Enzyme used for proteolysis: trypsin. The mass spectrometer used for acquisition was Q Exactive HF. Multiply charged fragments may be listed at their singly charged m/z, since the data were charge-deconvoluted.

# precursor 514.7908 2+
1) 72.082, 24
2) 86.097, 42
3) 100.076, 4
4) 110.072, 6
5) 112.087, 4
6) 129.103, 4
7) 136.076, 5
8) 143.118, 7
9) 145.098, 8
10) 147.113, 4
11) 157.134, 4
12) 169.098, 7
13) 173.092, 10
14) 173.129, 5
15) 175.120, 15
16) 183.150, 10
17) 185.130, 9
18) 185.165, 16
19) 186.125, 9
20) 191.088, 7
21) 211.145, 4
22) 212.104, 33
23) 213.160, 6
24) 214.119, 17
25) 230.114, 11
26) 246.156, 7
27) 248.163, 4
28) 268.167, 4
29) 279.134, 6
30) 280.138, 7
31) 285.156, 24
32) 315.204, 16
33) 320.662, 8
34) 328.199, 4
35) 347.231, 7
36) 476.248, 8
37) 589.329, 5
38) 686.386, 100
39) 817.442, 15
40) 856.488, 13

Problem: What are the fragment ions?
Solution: 86.097 (imm. L/I) | 112.087 (imm. R-NH3) | 145.098 (a2) | 173.092 (b2) | 175.120 (y1) | 183.150 (int. LP-CO) | 211.145 (int. LP) | 212.104 (b3-H2O) | 230.114 (b3) | 246.156 (y2) | 268.167 (int. GLP) | 476.248 (y4) | 589.329 (y5) | 686.386 (y6) | 856.488 (y8)

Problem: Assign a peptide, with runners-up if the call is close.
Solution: {"ATGLPLTEAR": "confident"}

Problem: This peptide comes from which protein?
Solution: Fumarate hydratase class II (fumC, A0ABY3YZL9), residues 250 to 259.

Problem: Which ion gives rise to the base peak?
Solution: Ion: y6. m/z: 686.386. Corresponds to the last 6 residues (PLTEAR), charge 1+.